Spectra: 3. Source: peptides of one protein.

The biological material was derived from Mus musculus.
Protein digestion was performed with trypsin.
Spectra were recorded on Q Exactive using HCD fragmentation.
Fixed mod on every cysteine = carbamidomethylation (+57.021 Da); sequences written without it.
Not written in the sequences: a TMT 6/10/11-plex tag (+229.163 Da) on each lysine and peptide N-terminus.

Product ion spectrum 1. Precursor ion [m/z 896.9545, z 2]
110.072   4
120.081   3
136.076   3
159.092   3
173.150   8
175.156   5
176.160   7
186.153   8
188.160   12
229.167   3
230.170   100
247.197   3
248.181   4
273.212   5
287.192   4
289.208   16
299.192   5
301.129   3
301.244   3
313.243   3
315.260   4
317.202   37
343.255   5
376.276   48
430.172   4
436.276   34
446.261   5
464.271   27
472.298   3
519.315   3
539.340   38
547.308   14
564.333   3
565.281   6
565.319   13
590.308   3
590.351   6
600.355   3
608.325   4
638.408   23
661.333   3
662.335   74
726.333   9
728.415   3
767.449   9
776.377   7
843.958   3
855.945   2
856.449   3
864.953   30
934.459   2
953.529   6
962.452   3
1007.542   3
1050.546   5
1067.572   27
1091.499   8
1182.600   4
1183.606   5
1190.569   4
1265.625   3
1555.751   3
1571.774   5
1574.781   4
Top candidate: SFM[Oxidation]N[Deamidated]NWEVYK 0.99
Peak assignments: 230.170: tag ion | 662.335: b4-CH4SO+ | 376.276: y1+ | 539.340: y2+ | 317.202: b1+ | 436.276: a2+ | 864.953: precursor-CH4SO++ | 464.271: b2+ | 1067.572: y6+ | 638.408: y3+ | 289.208: a1+ | 547.308: b3-CH4SO+ | 726.333: b4+ | 767.449: y4+ | 1091.499: b7-CH4SO+ | 776.377: b5-CH4SO+ | 953.529: y5+ | 1050.546: y6-NH3+ | 446.261: b2-H2O+ | 1183.606: y7+ isotope | 430.172: int(NWE) | 1190.569: b8-CH4SO+ | 1182.600: y7+ | 120.081: imm F | 136.076: imm Y | 962.452: b6-CH4SO+ | 301.129: int(NW) | 159.092: imm W

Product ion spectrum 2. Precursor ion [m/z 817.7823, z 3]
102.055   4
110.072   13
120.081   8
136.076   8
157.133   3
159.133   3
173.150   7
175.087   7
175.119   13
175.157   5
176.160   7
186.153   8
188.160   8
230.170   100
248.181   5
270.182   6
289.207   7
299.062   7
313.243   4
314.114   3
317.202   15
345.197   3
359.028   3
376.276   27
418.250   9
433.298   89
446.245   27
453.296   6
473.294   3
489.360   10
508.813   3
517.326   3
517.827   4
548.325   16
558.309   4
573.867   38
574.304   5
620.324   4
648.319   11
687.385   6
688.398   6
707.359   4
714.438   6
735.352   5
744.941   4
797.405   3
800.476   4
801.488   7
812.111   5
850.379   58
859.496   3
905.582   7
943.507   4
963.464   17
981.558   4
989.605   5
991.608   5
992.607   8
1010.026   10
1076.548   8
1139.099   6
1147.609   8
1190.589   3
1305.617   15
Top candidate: SEW[Oxidation]SDLLNDLQKDGK 0.90
Peak assignments: 230.170: tag ion | 433.298: y2+ | 850.379: b5+ | 573.867: y6++ | 446.245: b2+ | 376.276: y1+ | 963.464: b6+ | 548.325: y3+ | 317.202: b1+ | 1305.617: b9+ | 648.319: b3+ | 1010.026: b13++ | 418.250: a2+ | 1076.548: b7+ | 801.488: y10++ | 289.207: a1+ | 905.582: y4+ | 714.438: int(DLQK) | 688.398: y8++ | 453.296: y4++ | 735.352: b4+ | 812.111: precursor-NH3+++ | 744.941: y9++ | 102.055: imm E | 943.507: b12-H2O++ | 620.324: a3+ | 707.359: a4+ | 473.294: int(KD) | 508.813: y5-NH3++ | 517.326: y5++ | 1190.589: b8+

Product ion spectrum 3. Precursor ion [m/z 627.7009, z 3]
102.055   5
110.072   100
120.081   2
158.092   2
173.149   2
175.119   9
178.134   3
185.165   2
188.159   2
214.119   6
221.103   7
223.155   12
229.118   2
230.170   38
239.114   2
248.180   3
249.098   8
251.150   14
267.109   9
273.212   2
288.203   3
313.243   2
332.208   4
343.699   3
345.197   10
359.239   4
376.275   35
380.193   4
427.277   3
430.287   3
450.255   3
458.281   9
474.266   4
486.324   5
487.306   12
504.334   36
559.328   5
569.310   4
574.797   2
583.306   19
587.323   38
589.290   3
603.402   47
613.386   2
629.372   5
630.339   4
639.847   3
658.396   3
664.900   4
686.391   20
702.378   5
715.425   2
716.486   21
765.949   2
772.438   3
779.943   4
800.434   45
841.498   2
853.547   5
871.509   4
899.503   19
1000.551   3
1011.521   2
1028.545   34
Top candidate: DLQ[Deamidated]VNVEHLVQK 0.99
Peak assignments: 110.072: imm H | 603.402: y3+ | 800.434: b5+ | 230.170: tag ion | 587.323: b3+ | 504.334: y2+ | 376.275: y1+ | 1028.545: b7+ | 716.486: y4+ | 686.391: b4+ | 583.306: b8++ | 899.503: b6+ | 251.150: int(HL) | 487.306: y2-NH3+ | 223.155: int(HL-CO) | 345.197: b1+ | 267.109: int(EH) | 458.281: b2+ | 249.098: int(EH-H2O) | 214.119: int(VN) | 486.324: y2-H2O+ | 559.328: a3+ | 853.547: y5+ | 102.055: imm E | 871.509: a6+ | 380.193: int(EHL) | 569.310: b3-H2O+ | 772.438: a5+ | 639.847: b9++ | 427.277: y5++ | 1000.551: a7+ | 430.287: a2+ | 658.396: a4+ | 1011.521: b7-NH3+ | 239.114: int(EH-CO) | 574.797: b8-NH3++ | 229.118: int(Q[Deamidated]V)

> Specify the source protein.
ATP-dependent 6-phosphofructokinase, muscle type (Pfkm, P47857).

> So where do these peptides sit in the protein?
SEWSDLLNDLQKDGK (130-144), SFMNNWEVYK (377-386), DLQVNVEHLVQK (604-615).

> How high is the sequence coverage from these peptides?
The coverage comes to 37 of 780 residues, or 5%.